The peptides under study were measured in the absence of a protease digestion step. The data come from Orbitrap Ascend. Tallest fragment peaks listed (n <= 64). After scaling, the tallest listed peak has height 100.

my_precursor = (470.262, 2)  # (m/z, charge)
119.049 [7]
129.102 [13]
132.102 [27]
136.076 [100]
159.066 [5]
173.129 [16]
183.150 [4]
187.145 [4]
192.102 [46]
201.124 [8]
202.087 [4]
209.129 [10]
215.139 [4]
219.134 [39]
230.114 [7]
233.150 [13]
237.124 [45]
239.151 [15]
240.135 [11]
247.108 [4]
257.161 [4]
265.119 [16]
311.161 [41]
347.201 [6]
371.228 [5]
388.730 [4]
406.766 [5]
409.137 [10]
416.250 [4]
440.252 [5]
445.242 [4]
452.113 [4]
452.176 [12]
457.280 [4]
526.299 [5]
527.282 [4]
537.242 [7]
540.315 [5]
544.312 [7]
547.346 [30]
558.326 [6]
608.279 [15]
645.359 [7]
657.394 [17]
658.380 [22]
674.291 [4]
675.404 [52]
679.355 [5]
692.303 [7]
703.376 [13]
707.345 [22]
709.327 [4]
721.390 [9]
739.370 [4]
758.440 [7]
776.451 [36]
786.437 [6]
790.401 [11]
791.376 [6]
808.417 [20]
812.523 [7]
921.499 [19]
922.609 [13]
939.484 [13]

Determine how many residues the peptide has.
Residues: 8.

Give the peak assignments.
132.102: y1 +L
219.134: y2 +S
547.346: y5 +KSL
675.404: y6 +Q
776.451: y7 +T
388.730: y7++
265.119: b2 +YT
721.390: b6
808.417: b7 +S
201.124: y2-H2O
657.394: y6-H2O
658.380: y6-NH3
758.440: y7-H2O
247.108: b2-H2O
703.376: b6-H2O
237.124: a2
230.114: internal TQ
257.161: internal QK
416.250: internal KSLS
445.242: internal TQKS
457.280: internal QKSL
136.076: Y immonium

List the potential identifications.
{"YTQKSLSL": "99%"}

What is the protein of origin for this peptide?
Immunoglobulin gamma-1 heavy chain (P0DOX5), residues 438 to 445; it is shared, with other genes numbering 3.

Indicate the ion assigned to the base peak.
The ion at m/z 136.076 is Y immonium, corresponding to the immonium ion of tyrosine.

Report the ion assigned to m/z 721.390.
m/z 721.390 is due to b6, that is, the first 6 residues (YTQKSL), charge 1+.

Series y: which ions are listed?
y1, y2, y5, y6 and y7.